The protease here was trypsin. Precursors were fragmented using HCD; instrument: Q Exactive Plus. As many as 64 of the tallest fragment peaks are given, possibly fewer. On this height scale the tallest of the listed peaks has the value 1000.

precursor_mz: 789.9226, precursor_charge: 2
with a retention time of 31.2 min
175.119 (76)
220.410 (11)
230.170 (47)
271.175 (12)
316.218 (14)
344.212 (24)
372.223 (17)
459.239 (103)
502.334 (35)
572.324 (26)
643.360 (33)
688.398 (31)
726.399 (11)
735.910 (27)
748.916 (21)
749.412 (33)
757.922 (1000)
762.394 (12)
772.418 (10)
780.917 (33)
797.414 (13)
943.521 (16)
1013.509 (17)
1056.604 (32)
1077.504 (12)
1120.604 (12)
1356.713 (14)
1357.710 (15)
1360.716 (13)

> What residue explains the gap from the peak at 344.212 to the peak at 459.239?
The observed gap, 115.027, agrees with the residue mass of aspartate (D), 115.027.

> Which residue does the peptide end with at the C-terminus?
R (arginine).

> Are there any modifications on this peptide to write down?
Yes. Mods: a TMT 6/10/11-plex tag on the N-terminus and oxidation on M5.

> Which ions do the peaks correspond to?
{"y1": 175.119, "y4": 502.334, "y6": 688.398, "y10": 1120.604, "b1": 344.212, "b2": 459.239, "b3": 572.324, "b4": 643.360, "b8": 1077.504, "y2-NH3": 271.175, "y3-NH3": 372.223, "y7-NH3": 772.418, "y9-CH4SO": 943.521, "y10-CH4SO": 1056.604, "b5-CH4SO": 726.399, "b8-CH4SO": 1013.509, "a1": 316.218, "parent-CH4SO^2": 757.922, "parent-H2O^2": 780.917, "tag ion": 230.170}

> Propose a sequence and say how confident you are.
(tmt)-NDLAM(ox)TGEITLR - 0.99